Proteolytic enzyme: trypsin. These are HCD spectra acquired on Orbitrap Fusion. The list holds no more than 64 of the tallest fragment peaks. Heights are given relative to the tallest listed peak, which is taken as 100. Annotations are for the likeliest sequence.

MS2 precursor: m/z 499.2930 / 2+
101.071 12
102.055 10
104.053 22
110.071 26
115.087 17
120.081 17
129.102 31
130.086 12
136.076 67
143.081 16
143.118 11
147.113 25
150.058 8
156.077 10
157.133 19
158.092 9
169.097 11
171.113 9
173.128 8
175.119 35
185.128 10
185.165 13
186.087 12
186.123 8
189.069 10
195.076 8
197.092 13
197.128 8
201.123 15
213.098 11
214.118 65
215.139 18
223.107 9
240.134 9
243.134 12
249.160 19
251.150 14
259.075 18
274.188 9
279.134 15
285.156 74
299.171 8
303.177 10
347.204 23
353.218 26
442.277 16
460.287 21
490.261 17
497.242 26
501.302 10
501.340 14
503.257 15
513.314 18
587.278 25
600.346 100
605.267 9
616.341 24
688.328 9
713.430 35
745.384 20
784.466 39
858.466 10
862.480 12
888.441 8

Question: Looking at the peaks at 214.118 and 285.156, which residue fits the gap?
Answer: The gap is 71.038, which matches alanine (A), residue mass 71.037.

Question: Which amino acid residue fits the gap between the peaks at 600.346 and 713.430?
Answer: The separation is 113.084, consistent with leucine or isoleucine (L/I) at residue mass 113.084.

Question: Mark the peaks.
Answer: 175.12 [y1 +R]; 442.28 [y4 +GPI]; 513.31 [y5 +A]; 600.35 [y6 +S]; 713.43 [y7 +I]; 784.47 [y8 +A]; 214.12 [b2 +VN]; 285.16 [b3 +A]; 158.09 [y1-NH3]; 197.09 [b2-NH3]; 186.12 [a2]; 299.17 [int NAI]

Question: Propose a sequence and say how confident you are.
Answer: {"VNAISAGPIR": "99%"}

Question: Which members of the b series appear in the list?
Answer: b2 and b3.

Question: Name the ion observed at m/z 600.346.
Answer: The ion at m/z 600.346 is y6, corresponding to the last 6 residues (SAGPIR), charge 1+.

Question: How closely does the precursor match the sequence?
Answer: Error -0.2 ppm vs. calculated m/z 499.2931.